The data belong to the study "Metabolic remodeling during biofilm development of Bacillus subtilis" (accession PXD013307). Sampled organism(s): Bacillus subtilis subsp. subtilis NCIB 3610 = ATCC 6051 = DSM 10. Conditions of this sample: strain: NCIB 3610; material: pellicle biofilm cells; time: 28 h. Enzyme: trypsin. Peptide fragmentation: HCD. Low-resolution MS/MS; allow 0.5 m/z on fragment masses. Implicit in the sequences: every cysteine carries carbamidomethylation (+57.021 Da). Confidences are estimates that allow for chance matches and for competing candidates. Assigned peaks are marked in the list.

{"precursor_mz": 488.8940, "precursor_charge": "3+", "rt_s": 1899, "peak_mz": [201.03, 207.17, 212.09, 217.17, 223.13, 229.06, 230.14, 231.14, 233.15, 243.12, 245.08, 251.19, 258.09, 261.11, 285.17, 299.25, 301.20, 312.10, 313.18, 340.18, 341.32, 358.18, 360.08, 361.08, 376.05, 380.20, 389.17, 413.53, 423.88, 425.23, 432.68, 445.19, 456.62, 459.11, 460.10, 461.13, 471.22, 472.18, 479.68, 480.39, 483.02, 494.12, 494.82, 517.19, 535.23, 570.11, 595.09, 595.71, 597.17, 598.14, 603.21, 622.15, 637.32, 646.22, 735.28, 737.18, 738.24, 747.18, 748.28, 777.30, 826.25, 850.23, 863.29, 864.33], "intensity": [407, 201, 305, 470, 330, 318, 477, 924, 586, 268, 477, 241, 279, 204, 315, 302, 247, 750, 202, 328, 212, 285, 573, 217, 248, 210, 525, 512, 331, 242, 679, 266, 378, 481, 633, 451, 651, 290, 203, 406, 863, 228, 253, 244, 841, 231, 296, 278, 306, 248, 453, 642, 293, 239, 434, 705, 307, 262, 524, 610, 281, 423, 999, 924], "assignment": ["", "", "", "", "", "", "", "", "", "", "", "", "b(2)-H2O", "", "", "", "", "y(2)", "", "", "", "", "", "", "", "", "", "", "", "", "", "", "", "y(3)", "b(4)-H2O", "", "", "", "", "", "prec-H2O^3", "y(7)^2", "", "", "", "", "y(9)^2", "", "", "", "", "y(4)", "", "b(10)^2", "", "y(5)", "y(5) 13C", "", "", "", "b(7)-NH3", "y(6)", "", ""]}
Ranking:
1) QFSDHLDYFHR	99%
Calculated mass: 1463.6582 Da | Intensity explained: 23% | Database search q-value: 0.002 | Taxon: Bacillus subtilis